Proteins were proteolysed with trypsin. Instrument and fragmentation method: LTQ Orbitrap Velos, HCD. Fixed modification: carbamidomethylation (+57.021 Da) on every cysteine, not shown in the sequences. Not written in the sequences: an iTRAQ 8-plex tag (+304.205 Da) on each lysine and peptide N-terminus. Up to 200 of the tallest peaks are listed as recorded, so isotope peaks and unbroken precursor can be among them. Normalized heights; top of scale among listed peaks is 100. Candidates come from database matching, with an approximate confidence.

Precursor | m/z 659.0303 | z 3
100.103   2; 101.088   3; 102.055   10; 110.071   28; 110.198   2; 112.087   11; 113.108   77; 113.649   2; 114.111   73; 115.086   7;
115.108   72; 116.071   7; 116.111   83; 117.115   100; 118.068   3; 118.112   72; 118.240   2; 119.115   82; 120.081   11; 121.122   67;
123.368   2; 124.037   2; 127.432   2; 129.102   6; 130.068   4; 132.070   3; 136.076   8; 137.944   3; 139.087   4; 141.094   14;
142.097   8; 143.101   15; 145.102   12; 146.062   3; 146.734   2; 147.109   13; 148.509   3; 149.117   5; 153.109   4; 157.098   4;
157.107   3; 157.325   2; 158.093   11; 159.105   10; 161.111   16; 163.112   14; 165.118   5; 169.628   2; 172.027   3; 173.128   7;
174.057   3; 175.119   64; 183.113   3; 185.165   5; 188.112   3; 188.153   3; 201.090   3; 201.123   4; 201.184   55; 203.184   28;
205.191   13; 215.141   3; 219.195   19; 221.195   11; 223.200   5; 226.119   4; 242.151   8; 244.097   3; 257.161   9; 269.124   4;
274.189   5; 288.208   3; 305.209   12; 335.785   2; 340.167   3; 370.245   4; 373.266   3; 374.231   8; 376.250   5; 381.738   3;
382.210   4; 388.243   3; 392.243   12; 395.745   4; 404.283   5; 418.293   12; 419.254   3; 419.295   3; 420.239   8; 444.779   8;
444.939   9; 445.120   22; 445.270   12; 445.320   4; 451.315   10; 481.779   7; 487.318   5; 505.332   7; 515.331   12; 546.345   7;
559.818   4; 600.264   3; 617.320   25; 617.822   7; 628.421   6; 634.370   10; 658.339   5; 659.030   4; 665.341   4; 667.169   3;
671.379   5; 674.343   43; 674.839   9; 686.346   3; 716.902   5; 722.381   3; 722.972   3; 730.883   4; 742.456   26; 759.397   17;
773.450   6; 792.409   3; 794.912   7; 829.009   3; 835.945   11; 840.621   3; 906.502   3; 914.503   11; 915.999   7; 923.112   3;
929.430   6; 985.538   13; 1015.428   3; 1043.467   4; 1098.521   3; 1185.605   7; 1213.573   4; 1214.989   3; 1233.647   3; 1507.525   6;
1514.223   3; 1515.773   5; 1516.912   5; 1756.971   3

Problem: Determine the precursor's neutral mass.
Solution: Applying (m/z − 1.00728) × 3 yields 1974.069 Da.

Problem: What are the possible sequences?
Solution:
1) SLERAEAGDNLGALVR, high

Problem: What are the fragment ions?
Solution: y1 (175.119), y2 (274.189), y5 (515.331), y6 (628.421), y7 (742.456), y9 (914.503), y10 (985.538), y12 (1185.605), y13²⁺ (671.379), b1 (392.243), b2 (505.332), b3 (634.370), b4²⁺ (395.745), b8²⁺ (559.818), b9 (1233.647), b9²⁺ (617.320), b10²⁺ (674.343), b11²⁺ (730.883), b12²⁺ (759.397), b13²⁺ (794.912), y1-H2O (157.107), y1-NH3 (158.093), y2-NH3 (257.161), y3-NH3 (370.245), y8-H2O²⁺ (420.239), b2-H2O (487.318), b4-NH3 (773.450), b10-H2O²⁺ (665.341), b11-NH3²⁺ (722.381), precursor³⁺ (659.030), LGA internal (242.151), AGD internal (244.097), imm E (102.055), imm R-NH3 (112.087), intact tag (305.209), reporter (113.108), reporter (114.111), reporter (115.108), reporter (116.111), reporter (117.115), reporter (118.112), reporter (119.115), reporter (121.122), b9²⁺+i (617.822), b10²⁺+i (674.839)

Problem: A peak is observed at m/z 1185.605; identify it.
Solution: mz=1185.605; ion=y12; description=the last 12 residues (AEAGDNLGALVR), charge 1+

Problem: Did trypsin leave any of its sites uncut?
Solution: 1: after R4.

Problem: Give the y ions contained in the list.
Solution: y1, y2, y5, y6, y7, y9, y10, y12 and y13.